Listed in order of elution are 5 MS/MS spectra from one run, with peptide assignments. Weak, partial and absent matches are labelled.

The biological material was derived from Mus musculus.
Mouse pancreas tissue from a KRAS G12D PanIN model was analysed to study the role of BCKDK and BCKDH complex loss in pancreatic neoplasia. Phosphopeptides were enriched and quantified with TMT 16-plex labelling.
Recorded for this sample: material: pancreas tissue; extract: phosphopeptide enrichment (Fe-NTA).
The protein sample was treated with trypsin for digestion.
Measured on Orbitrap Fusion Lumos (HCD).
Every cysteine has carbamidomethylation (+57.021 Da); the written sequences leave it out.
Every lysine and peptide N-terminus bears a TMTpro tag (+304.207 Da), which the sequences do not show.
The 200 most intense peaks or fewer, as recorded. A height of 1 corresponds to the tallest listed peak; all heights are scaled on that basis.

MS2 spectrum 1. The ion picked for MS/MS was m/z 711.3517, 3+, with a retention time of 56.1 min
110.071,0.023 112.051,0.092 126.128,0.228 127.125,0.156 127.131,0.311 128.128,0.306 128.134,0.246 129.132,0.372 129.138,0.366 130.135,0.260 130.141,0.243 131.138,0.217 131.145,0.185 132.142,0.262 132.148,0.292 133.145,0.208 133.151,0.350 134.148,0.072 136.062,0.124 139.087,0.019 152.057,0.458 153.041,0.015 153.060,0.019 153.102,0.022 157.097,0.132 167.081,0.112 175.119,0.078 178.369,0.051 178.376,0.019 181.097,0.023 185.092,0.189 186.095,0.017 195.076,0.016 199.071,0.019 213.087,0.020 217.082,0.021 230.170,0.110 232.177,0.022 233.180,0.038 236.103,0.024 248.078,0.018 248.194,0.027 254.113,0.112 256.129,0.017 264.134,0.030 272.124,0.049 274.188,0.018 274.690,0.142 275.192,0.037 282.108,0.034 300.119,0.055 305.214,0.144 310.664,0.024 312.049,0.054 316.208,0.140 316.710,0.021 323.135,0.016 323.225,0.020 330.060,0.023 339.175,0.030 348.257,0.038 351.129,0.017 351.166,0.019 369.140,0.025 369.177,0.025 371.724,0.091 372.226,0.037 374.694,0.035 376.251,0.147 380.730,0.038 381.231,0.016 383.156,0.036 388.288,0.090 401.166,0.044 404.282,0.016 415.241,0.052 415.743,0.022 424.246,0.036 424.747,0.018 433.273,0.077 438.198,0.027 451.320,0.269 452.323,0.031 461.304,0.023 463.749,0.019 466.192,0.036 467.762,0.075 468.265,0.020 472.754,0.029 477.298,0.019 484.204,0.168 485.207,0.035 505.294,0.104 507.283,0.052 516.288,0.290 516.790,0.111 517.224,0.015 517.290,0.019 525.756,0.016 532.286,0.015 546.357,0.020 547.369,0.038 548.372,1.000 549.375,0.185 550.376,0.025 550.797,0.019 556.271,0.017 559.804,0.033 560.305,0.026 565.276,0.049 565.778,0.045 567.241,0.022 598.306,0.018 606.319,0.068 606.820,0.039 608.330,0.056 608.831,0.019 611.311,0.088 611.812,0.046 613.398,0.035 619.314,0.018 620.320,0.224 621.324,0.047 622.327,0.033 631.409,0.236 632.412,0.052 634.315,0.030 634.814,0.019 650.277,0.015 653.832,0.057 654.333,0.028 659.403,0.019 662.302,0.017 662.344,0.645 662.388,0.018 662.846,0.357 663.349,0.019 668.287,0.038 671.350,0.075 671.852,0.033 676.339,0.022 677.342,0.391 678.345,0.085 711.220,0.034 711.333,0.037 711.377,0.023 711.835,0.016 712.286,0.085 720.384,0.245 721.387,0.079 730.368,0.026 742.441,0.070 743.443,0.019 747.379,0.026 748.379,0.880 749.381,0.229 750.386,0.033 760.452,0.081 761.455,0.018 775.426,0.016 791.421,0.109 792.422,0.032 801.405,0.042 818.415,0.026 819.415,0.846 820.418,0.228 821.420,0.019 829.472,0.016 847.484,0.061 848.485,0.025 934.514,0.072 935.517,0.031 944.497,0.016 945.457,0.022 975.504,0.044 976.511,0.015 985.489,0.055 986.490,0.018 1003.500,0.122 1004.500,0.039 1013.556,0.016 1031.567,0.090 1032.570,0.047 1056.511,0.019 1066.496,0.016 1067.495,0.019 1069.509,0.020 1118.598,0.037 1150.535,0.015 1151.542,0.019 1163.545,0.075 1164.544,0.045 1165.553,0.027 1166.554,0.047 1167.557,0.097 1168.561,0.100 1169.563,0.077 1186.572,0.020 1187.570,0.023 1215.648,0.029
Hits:
- AEDGAAPSPSSET(ph)PK, confident
Molecular formula: C75[13C]14H145N18[15N]4O35P; Bond coverage: 10 of 14; From protein: Myristoylated alanine-rich C-kinase substrate (Marcks, P26645); Protein's organism: Mus musculus; Precursor neutral mass: 2131.033 Da
Marked peaks: reporter ion (126.128), reporter ion (127.125), reporter ion (127.131), reporter ion (128.128), reporter ion (128.134), reporter ion (129.132), reporter ion (129.138), reporter ion (130.135), reporter ion (130.141), reporter ion (131.138), reporter ion (131.145), reporter ion (132.142), reporter ion (132.148), reporter ion (133.145), reporter ion (133.151), reporter ion (134.148), PS-CO internal (157.097), PS-H2O internal (167.081), PS internal (185.092), PS internal M+1 (186.095), SE-H2O internal (199.071), SE internal (217.082), SPS-H2O internal (254.113), APS internal (256.129), SPS internal (272.124), y2++ (274.690), y2++ M+1 (275.192), tag ion (305.214), y3-H3PO4++ (316.208), y3-H3PO4++ M+1 (316.710), a1 (348.257), PSPS internal (369.177), b1 (376.251), y4-H3PO4++ (380.730), y4-H3PO4++ M+1 (381.231), PSSE internal (401.166), y5-H3PO4++ (424.246), y5-H3PO4++ M+1 (424.747), y1 (451.320), y1 M+1 (452.323), y6-H3PO4++ (467.762), y6-H3PO4++ M+1 (468.265), a2 (477.298), b2 (505.294), y7-H3PO4++ (516.288), y7-H3PO4++ M+1 (516.790), y7-H3PO4++ M+2 (517.290), y2 (548.372), y2 M+1 (549.375), y2 M+2 (550.376), y7-H2O++ (556.271), y8-H3PO4++ (559.804), y8-H3PO4++ M+1 (560.305), y7++ (565.276), y7++ M+1 (565.778), y9-H3PO4++ (608.330), y9-H3PO4++ M+1 (608.831), b3 (620.320), b3 M+1 (621.324), b3 M+2 (622.327), y3-H3PO4 (631.409), y3-H3PO4 M+1 (632.412), b4 (677.342), b4 M+1 (678.345), y3-H2O (711.377), a5 (720.384), a5 M+1 (721.387), b5-H2O (730.368), b5 (748.379), b5 M+1 (749.381), b5 M+2 (750.386), y4-H3PO4 (760.452), y4-H3PO4 M+1 (761.455), a6 (791.421), a6 M+1 (792.422), b6-H2O (801.405), b6 (819.415), b6 M+1 (820.418), b6 M+2 (821.420), y5-H3PO4 (847.484), y5-H3PO4 M+1 (848.485), y6-H3PO4 (934.514), y6-H3PO4 M+1 (935.517), y5 (945.457), a8 (975.504), a8 M+1 (976.511), b8-H2O (985.489), b8-H2O M+1 (986.490), b8 (1003.500), b8 M+1 (1004.500), y7-H3PO4 (1031.567), y7-H3PO4 M+1 (1032.570), y8-H3PO4 (1118.598), y9-H3PO4 (1215.648)

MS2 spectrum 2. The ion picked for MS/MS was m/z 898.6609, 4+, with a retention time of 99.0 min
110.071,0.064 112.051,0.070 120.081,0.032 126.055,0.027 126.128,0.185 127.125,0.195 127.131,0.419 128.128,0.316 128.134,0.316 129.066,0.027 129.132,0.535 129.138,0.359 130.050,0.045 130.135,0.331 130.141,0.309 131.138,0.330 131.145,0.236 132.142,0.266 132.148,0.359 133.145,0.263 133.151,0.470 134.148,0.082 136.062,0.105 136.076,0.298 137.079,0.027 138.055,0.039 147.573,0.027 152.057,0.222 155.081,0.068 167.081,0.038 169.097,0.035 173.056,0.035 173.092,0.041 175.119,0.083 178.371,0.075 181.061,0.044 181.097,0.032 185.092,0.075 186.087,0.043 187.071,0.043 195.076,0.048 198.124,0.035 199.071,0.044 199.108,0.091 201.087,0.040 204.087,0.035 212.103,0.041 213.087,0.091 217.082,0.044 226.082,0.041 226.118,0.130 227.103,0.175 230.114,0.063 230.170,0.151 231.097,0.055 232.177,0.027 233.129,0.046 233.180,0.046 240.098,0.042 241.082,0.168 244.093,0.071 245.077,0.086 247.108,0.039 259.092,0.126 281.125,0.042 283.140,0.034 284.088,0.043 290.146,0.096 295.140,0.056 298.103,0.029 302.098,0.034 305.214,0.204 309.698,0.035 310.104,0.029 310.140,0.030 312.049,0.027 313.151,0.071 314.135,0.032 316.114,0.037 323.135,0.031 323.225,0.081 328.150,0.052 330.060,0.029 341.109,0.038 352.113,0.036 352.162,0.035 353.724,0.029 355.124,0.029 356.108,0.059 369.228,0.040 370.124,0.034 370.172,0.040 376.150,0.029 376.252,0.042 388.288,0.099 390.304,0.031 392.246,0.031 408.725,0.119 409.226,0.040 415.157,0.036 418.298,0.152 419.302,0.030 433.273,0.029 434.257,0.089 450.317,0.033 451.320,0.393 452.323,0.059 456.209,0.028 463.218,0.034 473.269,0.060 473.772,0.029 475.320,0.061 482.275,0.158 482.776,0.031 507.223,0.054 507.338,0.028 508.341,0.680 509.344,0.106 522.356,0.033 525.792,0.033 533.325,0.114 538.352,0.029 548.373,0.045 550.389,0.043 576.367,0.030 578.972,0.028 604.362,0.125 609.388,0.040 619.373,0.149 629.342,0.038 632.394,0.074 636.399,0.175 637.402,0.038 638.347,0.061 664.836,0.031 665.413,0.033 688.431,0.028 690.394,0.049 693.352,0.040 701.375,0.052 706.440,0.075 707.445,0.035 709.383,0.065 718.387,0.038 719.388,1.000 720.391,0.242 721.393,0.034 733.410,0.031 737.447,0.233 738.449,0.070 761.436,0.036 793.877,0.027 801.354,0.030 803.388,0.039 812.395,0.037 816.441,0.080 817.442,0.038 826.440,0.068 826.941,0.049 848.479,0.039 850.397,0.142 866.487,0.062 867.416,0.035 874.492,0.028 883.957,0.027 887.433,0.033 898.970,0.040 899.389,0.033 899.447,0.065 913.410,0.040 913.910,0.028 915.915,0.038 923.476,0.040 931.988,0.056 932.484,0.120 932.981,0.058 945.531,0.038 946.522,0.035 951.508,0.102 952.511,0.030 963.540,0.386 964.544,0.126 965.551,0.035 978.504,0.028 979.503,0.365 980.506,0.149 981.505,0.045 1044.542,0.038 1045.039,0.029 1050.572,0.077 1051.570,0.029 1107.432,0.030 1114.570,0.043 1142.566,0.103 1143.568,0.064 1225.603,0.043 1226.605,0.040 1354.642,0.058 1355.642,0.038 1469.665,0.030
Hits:
- LGEDPYYT(ph)ENGGGQGYSSGPGASPETQGK, tentative
- LGEDPYYTENGGGQGYS(ph)SGPGASPETQGK, doubtful
- LGEDPYYTENGGGQGYSS(ph)GPGASPETQGK, doubtful
These differ only in where the modification sits.
From protein: Hematopoietic progenitor cell antigen CD34 (Cd34, Q64314); Protein's organism: Mus musculus; Precursor neutral mass: 3590.614 Da
Marked peaks for the first candidate: reporter ion (126.128), reporter ion (127.125), reporter ion (127.131), reporter ion (128.128), reporter ion (128.134), GA internal (129.066), reporter ion (129.132), reporter ion (129.138), reporter ion (130.135), reporter ion (130.141), reporter ion (131.138), reporter ion (131.145), reporter ion (132.142), reporter ion (132.148), reporter ion (133.145), reporter ion (133.151), reporter ion (134.148), Imm-Y (136.076), Imm-Y M+1 (137.079), GP internal (155.081), SP-H2O internal (167.081), SP internal (185.092), GQ internal (186.087), GE internal (187.071), PE-CO internal (199.108), GPG internal (212.103), DP internal (213.087), ED-CO internal (217.082), EN-H2O internal (226.082), PGA internal (226.118), PE internal (227.103), TQ internal (230.114), ET internal (231.097), EN internal (244.093), ED internal (245.077), GPGA internal (283.140), GED-H2O internal (284.088), GED internal (302.098), tag ion (305.214), PET-H2O internal (310.140), PGAS internal (313.151), SPE internal (314.135), PET internal (328.150), y4++ (369.228), DPY internal (376.150), a1 (390.304), b1 (418.298), b1 M+1 (419.302), y1 (451.320), y1 M+1 (452.323), PETQ internal (456.209), y6-H2O++ (473.269), y6-H2O++ M+1 (473.772), b2 (475.320), y6++ (482.275), y6++ M+1 (482.776), y2 (508.341), y2 M+1 (509.344), y7++ (525.792), a3 (576.367), b3 (604.362), y3-NH3 (619.373), y10-H2O++ (629.342), y3 (636.399), y3 M+1 (637.402), y10++ (638.347), b4-H2O (701.375), b4 (719.388), b4 M+1 (720.391), b4 M+2 (721.393), y4 (737.447), y4 M+1 (738.449), b5 (816.441), b5 M+1 (817.442), y5-H2O (848.479), y5 (866.487), y6-H2O (945.531), y6-NH3 (946.522), a6 (951.508), a6 M+1 (952.511), y6 (963.540), y6 M+1 (964.544), y6 M+2 (965.551), b6 (979.503), b6 M+1 (980.506), b6 M+2 (981.505), y7 (1050.572), y7 M+1 (1051.570), a7 (1114.570), b7 (1142.566), b7 M+1 (1143.568), b8-H3PO4 (1225.603), b8-H3PO4 M+1 (1226.605), b9-H3PO4 (1354.642), b9-H3PO4 M+1 (1355.642)

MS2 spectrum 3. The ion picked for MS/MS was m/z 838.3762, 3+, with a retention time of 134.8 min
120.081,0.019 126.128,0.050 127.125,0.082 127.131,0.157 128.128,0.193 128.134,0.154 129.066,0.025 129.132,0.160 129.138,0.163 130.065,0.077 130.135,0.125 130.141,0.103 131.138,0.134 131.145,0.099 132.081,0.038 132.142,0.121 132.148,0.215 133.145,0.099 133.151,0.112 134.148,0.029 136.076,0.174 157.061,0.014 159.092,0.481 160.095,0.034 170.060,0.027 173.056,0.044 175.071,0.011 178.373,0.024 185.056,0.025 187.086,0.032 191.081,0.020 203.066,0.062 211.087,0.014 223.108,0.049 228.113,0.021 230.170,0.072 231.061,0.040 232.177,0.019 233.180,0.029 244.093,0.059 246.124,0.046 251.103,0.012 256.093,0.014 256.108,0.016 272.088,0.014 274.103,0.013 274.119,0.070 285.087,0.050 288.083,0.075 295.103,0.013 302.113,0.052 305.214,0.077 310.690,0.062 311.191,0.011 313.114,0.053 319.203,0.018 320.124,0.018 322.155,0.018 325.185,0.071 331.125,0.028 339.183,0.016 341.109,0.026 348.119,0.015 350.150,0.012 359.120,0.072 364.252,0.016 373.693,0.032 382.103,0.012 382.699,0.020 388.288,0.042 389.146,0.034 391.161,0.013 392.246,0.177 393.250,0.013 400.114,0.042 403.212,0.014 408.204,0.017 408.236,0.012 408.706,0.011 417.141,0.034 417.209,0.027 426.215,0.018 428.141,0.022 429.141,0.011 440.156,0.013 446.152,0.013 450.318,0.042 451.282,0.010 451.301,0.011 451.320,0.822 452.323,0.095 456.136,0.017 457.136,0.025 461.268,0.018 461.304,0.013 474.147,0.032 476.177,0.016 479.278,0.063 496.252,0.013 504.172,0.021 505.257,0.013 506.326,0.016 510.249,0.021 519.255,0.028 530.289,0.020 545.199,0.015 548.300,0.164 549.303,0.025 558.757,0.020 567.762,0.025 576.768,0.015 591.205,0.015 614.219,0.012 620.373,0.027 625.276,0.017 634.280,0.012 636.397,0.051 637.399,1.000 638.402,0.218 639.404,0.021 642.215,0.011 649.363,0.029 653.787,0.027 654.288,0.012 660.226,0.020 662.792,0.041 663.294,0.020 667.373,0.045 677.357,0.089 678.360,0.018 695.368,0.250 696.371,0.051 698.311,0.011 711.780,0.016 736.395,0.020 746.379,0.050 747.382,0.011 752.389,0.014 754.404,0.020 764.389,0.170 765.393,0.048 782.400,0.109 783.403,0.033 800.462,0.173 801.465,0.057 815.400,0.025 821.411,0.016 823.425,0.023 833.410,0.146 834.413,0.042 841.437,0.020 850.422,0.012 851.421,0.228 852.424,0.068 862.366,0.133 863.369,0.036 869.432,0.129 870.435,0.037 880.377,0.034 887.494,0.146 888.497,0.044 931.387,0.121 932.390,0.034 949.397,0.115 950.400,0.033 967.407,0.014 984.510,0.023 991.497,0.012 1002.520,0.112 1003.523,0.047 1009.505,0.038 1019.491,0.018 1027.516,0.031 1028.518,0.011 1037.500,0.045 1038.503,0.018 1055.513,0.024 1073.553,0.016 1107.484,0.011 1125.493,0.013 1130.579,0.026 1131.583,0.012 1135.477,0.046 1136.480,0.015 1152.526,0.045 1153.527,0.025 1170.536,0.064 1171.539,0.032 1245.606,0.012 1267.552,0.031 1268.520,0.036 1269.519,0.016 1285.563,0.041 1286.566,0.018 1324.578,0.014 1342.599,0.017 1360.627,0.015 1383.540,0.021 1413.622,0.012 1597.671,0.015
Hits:
- SSS(ph)FSSWDDGADSYWK, fairly confident
Molecular formula: C97[13C]14H156N21[15N]4O39P; Bond coverage: 13 of 15; From protein: ADP-ribosylation factor GTPase-activating protein 3 (Arfgap3, Q9D8S3); Protein's organism: Mus musculus; Precursor neutral mass: 2512.107 Da
Marked peaks: Imm-F (120.081), reporter ion (126.128), reporter ion (127.125), reporter ion (127.131), reporter ion (128.128), reporter ion (128.134), GA internal (129.066), reporter ion (129.132), reporter ion (129.138), reporter ion (130.135), reporter ion (130.141), reporter ion (131.138), reporter ion (131.145), reporter ion (132.142), reporter ion (132.148), reporter ion (133.145), reporter ion (133.151), reporter ion (134.148), Imm-Y (136.076), SS-H2O internal (157.061), Imm-W (159.092), Imm-W M+1 (160.095), DG internal (173.056), SS internal (175.071), DS-H2O internal (185.056), DS internal (203.066), SY-CO internal (223.108), DD internal (231.061), DGA internal (244.093), SW-CO internal (246.124), SY internal (251.103), ADS-H2O internal (256.093), SW-H2O internal (256.108), ADS internal (274.103), SW internal (274.119), DDG internal (288.083), WD internal (302.113), tag ion (305.214), y2-NH3++ (310.690), y2-NH3++ M+1 (311.191), y2++ (319.203), YW-CO internal (322.155), GADS internal (331.125), YW internal (350.150), DDGA internal (359.120), a1 (364.252), SWD internal (389.146), b1 (392.246), b1 M+1 (393.250), WDD internal (417.141), a2 (451.282), y1 (451.320), y1 M+1 (452.323), b2-H2O (461.268), SSWD internal (476.177), b2 (479.278), SWDD internal (504.172), b3-H3PO4 (548.300), b3-H3PO4 M+1 (549.303), y2-NH3 (620.373), y2 (637.399), y2 M+1 (638.402), y2 M+2 (639.404), b4-H3PO4 (695.368), b4-H3PO4 M+1 (696.371), b5-H3PO4 (782.400), b5-H3PO4 M+1 (783.403), y3 (800.462), y3 M+1 (801.465), b5-H2O (862.366), b5-H2O M+1 (863.369), b6-H3PO4 (869.432), b6-H3PO4 M+1 (870.435), b5 (880.377), y4 (887.494), y4 M+1 (888.497), b6-H2O (949.397), b6-H2O M+1 (950.400), b6 (967.407), y5-H2O (984.510), y5 (1002.520), y5 M+1 (1003.523), b7-H3PO4 (1055.513), y6 (1073.553), y7 (1130.579), y7 M+1 (1131.583), b7-H2O (1135.477), b7-H2O M+1 (1136.480), b8-H3PO4 (1170.536), b8-H3PO4 M+1 (1171.539), y8 (1245.606), b8 (1268.520), b8 M+1 (1269.519), b9-H3PO4 (1285.563), b9-H3PO4 M+1 (1286.566), y9 (1360.627), b9 (1383.540), b11-H3PO4 (1413.622)

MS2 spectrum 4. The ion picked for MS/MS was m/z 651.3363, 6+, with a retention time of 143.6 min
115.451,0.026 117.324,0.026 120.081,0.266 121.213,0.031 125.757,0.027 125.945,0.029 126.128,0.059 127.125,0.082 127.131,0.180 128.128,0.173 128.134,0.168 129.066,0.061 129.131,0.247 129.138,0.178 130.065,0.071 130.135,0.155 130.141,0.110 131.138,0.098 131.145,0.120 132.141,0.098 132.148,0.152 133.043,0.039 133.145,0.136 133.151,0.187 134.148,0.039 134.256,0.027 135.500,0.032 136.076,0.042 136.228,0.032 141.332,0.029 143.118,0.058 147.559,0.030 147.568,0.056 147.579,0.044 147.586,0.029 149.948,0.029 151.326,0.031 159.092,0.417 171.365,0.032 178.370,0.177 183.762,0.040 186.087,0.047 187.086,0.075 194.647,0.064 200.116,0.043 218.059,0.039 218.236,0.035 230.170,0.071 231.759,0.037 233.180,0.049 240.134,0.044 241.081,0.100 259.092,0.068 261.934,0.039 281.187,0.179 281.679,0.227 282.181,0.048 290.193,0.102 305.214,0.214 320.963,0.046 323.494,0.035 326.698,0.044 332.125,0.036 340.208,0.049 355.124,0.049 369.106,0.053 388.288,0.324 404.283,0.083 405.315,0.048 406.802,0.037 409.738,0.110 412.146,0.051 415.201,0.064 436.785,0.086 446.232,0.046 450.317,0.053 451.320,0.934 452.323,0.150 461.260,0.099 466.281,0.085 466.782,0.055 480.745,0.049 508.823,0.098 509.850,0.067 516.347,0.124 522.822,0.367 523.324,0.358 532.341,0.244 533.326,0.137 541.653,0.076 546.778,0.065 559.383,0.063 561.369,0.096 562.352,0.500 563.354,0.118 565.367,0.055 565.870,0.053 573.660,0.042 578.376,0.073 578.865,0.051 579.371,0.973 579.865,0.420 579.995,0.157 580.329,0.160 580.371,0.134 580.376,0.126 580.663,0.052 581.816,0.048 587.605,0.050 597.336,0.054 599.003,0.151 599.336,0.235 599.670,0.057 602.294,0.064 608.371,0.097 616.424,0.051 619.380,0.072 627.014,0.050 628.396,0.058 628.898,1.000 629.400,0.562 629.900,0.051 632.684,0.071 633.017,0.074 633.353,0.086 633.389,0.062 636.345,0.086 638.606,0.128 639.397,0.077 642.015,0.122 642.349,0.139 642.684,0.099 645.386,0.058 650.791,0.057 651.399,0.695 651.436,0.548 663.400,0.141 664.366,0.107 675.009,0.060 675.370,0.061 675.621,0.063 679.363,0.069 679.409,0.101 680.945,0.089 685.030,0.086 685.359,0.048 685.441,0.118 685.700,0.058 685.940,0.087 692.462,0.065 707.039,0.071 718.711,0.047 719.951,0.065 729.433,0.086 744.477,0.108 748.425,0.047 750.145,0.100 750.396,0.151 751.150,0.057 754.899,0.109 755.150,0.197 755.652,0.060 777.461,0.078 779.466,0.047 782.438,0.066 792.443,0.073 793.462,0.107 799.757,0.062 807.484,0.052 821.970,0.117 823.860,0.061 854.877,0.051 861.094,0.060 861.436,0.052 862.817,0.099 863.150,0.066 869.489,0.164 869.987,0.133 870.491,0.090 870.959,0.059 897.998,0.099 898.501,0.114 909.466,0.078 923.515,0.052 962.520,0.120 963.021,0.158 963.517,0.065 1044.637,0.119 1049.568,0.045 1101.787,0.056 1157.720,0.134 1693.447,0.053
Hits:
- RLEDLLIVIS(ph)DS(ph)DGEETKEENGLQK, tentative
- RLEDLLIVIS(ph)DSDGEET(ph)KEENGLQK, doubtful
These differ only in where the modification sits.
From protein: BRCA1-A complex subunit RAP80 (Uimc1, Q5U5Q9); Protein's organism: Mus musculus; Precursor neutral mass: 3901.974 Da
Marked peaks for the first candidate: reporter ion (126.128), reporter ion (127.125), reporter ion (127.131), reporter ion (128.128), reporter ion (128.134), reporter ion (129.131), reporter ion (129.138), reporter ion (130.135), reporter ion (130.141), reporter ion (131.138), reporter ion (131.145), reporter ion (132.141), reporter ion (132.148), reporter ion (133.145), reporter ion (133.151), reporter ion (134.148), y2-NH3++ (281.679), y2-NH3++ M+1 (282.181), y2++ (290.193), tag ion (305.214), b4++ (409.738), y1 (451.320), y1 M+1 (452.323), b5++ (466.281), b5++ M+1 (466.782), b6++ (522.822), b6++ M+1 (523.324), y2-H2O (561.369), y2-NH3 (562.352), y2-NH3 M+1 (563.354), b8++ (628.898), b8++ M+1 (629.400), b8++ M+2 (629.900), ETK-H2O internal (645.386), ETK internal (663.400), b9++ (685.441), b9++ M+1 (685.940), y3 (692.462), b10-H3PO4++ (719.951), y8++ (777.461), EETK internal (792.443), b6 (1044.637), b7 (1157.720)

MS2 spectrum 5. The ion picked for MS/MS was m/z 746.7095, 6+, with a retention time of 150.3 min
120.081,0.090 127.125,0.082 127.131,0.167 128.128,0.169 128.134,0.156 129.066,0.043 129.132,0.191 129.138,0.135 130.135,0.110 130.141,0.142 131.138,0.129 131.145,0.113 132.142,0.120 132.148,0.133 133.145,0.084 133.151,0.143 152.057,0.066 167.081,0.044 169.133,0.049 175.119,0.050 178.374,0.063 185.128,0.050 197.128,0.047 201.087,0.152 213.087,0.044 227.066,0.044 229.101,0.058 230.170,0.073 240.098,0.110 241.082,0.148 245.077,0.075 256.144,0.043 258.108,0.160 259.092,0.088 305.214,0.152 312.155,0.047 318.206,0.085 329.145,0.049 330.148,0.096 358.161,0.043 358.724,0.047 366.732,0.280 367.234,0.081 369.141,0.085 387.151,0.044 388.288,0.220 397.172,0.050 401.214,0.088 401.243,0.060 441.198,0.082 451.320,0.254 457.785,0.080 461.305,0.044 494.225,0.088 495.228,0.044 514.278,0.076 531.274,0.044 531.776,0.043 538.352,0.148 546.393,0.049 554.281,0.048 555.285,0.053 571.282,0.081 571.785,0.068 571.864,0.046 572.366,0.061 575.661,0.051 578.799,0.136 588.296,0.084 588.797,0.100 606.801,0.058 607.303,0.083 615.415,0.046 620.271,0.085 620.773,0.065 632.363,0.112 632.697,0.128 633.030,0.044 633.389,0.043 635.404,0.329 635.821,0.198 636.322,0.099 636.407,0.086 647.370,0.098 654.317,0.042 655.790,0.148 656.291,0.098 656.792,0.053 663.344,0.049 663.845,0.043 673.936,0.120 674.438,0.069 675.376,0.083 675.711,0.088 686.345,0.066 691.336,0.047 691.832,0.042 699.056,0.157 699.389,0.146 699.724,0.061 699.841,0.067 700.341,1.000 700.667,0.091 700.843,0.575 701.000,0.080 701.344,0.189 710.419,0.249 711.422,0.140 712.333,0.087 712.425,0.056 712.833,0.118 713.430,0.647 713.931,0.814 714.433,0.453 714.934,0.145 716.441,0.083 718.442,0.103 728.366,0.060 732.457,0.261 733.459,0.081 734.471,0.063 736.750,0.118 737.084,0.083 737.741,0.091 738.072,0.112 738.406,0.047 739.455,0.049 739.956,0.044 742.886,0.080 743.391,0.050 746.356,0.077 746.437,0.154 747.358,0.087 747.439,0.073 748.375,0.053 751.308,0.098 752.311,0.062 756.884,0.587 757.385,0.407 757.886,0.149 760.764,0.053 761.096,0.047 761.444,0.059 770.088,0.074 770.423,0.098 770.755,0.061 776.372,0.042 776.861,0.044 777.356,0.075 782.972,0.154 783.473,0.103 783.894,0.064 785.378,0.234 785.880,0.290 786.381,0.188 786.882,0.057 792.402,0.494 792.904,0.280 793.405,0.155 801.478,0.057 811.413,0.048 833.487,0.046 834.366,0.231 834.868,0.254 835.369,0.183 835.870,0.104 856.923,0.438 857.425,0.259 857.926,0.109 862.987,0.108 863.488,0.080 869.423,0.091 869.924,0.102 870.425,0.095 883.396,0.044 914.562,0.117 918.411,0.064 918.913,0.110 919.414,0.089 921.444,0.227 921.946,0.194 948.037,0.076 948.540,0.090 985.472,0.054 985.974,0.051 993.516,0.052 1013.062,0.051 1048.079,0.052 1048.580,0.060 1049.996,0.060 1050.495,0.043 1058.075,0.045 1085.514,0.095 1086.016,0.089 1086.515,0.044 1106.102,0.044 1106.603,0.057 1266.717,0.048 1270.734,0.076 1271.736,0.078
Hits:
- QLSQHEENELAEEQEALAEGLCSMKLS(ph)PPSK, confident
Molecular formula: C169[13C]21H312N43[15N]6O67PS2; Bond coverage: 17 of 30; From protein: MAP kinase-interacting serine/threonine-protein kinase 1 (Mknk1, O08605); Protein's organism: Mus musculus; Precursor neutral mass: 4474.213 Da
Marked peaks: reporter ion (127.125), reporter ion (127.131), reporter ion (128.128), reporter ion (128.134), reporter ion (129.132), reporter ion (129.138), reporter ion (130.135), reporter ion (130.141), reporter ion (131.138), reporter ion (131.145), reporter ion (132.142), reporter ion (132.148), reporter ion (133.145), reporter ion (133.151), LA internal (185.128), AE internal (201.087), EQ-H2O internal (240.098), EE-H2O internal (241.082), EQ internal (258.108), EE internal (259.092), tag ion (305.214), y3++ (318.206), QEA internal (329.145), y4++ (366.732), y4++ M+1 (367.234), EEQ-H2O internal (369.141), EEQ internal (387.151), y5-H3PO4++ (401.243), y1 (451.320), y6-H3PO4++ (457.785), b6++ (514.278), y2 (538.352), KL internal (546.393), b7++ (578.799), b3 (633.389), y3 (635.404), b8++ (635.821), b8++ M+1 (636.322), y3 M+1 (636.407), y7-H3PO4++ (673.936), y7-H3PO4++ M+1 (674.438), b9-H2O++ (691.336), b9-H2O++ M+1 (691.832), b9++ (700.341), b9++ M+1 (700.843), b9++ M+2 (701.344), y4 (732.457), y4 M+1 (733.459), y8-H3PO4++ (739.455), y8-H3PO4++ M+1 (739.956), b10-NH3++ (748.375), b10++ (756.884), b10++ M+1 (757.385), b10++ M+2 (757.886), b4 (761.444), y9-H3PO4++ (782.972), y9-H3PO4++ M+1 (783.473), b11-NH3++ (783.894), b11++ (792.402), b11++ M+1 (792.904), b11++ M+2 (793.405), y5-H3PO4 (801.478), CSMK internal (811.413), b12++ (856.923), b12++ M+1 (857.425), b12++ M+2 (857.926), y10-H3PO4++ (862.987), y10-H3PO4++ M+1 (863.488), y6-H3PO4 (914.562), b13++ (921.444), b13++ M+1 (921.946), y12-H3PO4++ (948.037), y12-H3PO4++ M+1 (948.540), b14++ (985.472), b14++ M+1 (985.974), y14-H3PO4++ (1048.079), y14-H3PO4++ M+1 (1048.580), b15++ (1049.996), b15++ M+1 (1050.495), b16++ (1085.514), b16++ M+1 (1086.016), b16++ M+2 (1086.515)